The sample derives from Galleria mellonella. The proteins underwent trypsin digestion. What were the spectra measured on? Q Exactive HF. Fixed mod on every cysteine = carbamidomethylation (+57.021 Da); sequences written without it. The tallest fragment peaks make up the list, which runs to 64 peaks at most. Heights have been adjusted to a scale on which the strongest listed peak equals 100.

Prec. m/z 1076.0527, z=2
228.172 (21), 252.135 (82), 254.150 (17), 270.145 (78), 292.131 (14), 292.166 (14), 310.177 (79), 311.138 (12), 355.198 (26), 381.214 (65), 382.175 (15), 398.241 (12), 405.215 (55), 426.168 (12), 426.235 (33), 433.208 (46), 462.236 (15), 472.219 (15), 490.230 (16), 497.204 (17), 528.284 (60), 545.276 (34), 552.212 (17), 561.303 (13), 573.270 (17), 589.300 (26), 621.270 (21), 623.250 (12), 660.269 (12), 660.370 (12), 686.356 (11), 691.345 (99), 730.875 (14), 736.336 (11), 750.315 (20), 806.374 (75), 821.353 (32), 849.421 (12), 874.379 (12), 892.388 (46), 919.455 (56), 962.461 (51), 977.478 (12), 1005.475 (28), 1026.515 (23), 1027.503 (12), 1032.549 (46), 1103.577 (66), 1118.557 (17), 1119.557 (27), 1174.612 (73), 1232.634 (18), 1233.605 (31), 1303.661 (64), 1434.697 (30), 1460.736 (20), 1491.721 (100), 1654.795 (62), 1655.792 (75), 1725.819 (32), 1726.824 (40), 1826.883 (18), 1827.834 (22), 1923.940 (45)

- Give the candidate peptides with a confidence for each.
  VKPTAYGMEAALIDYFAYK, 99%

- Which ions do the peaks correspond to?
  228.172  b2
252.135  PTA-H2O internal
270.145  PTA internal
292.131  AYG internal
292.166  y2-H2O
310.177  y2
311.138  YF internal
381.214  y3
382.175  YFA internal
398.241  KPTA internal
426.168  DYF internal
433.208  PTAY internal
490.230  PTAYG internal
497.204  DYFA internal
528.284  y4
621.270  PTAYGM internal
660.370  b6
691.345  y5
730.875  b14++
806.374  y6
919.455  y7
962.461  y17++
977.478  b9
1026.515  y18++
1032.549  y8
1103.577  y9
1119.557  b11
1174.612  y10
1232.634  b12
1303.661  y11
1434.697  y12
1460.736  b14
1491.721  y13
1654.795  y14
1655.792  y14 M+1
1725.819  y15
1726.824  y15 M+1
1826.883  y16
1923.940  y17

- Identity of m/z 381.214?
  The m/z 381.214 peak is y3, meaning the last 3 residues (AYK), charge 1+.